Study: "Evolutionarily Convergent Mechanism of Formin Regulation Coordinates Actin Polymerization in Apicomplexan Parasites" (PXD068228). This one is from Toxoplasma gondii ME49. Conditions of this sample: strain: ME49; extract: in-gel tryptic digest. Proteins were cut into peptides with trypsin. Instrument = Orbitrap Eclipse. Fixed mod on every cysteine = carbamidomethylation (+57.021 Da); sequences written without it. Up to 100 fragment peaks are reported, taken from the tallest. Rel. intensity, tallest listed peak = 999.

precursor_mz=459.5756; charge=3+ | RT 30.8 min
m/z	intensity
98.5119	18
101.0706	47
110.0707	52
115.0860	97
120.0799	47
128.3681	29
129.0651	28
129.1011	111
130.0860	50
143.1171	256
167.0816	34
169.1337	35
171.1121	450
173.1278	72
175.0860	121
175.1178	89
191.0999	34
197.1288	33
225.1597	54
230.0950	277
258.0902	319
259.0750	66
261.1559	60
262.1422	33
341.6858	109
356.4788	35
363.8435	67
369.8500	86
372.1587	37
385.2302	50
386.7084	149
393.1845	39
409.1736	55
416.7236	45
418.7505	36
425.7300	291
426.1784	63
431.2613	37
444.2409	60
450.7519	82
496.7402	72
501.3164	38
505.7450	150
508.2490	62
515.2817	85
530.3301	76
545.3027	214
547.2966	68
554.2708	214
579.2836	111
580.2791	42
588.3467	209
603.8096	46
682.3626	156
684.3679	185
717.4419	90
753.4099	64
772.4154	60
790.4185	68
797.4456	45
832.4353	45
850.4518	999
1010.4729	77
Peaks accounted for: 175.1178: y_1 +R; 545.3027: y_5; 682.3626: y_6 +H; 341.6858: y_6++; 753.4099: y_7 +A; 850.4518: y_8 +P; 425.7300: y_8++; 1010.4729: y_9 +C; 505.7450: y_9++; 554.2708: y_10++ +P; 369.8500: y_10+++; 603.8096: y_11++ +V; 171.1121: b_2 +VA; 832.4353: y_8-H2O; 416.7236: y_8-H2O++; 496.7402: y_9-H2O++; 143.1171: a_2; 169.1337: int VP-CO; 197.1288: int VP; 230.0950: int PC-CO; 258.0902: int PC; 393.1845: int PAHS; 426.1784: int PCPA; 110.0707: imm(H)
Peptide: VAVPCPAHSPVSR
Confidence: 0.99
Could also be: nothing close
Modified residues: only the fixed ones | Error: +1.4 ppm | Protein: Sortilin, putative (TGME49_290160, S8F3E1) | Residues: 844-856 | Protein's organism: Toxoplasma gondii